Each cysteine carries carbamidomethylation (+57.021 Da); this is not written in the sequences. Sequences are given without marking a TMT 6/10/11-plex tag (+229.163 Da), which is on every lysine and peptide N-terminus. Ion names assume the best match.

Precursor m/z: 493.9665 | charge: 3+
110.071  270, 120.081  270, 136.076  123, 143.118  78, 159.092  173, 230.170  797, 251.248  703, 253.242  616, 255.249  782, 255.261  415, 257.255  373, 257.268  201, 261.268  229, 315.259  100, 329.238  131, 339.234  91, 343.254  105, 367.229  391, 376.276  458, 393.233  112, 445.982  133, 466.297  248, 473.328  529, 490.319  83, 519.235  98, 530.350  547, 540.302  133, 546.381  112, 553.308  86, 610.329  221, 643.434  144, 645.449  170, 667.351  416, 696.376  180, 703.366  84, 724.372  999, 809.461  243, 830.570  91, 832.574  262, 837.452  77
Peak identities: 376.276 y1 +K; 473.328 y2 +P; 530.350 y3 +G; 643.434 y4 +L; 367.229 b1 +H; 553.308 b2 +W; 610.329 b3 +G; 667.351 b4 +G; 724.372 b5 +G; 837.452 b6 +I; 339.234 a1; 696.376 a5; 809.461 a6; 110.071 Imm-H; 159.092 Imm-W; 230.170 intact tag
Match: HWGGGILGPK, probability 0.99
Matched intensity: 50% | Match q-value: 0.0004 | Precursor neutral mass: 1478.878 Da

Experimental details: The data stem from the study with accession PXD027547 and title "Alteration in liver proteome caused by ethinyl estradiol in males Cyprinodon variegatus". Sample source (organism): Cyprinodon variegatus. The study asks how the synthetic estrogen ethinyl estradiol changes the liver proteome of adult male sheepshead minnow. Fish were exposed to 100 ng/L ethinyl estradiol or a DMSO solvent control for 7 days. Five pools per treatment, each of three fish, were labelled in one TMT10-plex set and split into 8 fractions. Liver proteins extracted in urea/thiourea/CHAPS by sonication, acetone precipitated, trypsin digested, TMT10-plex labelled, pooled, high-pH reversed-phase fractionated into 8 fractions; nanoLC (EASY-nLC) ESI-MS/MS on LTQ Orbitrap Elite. Digestion enzyme: trypsin. Note that the instrument was LTQ Orbitrap Elite.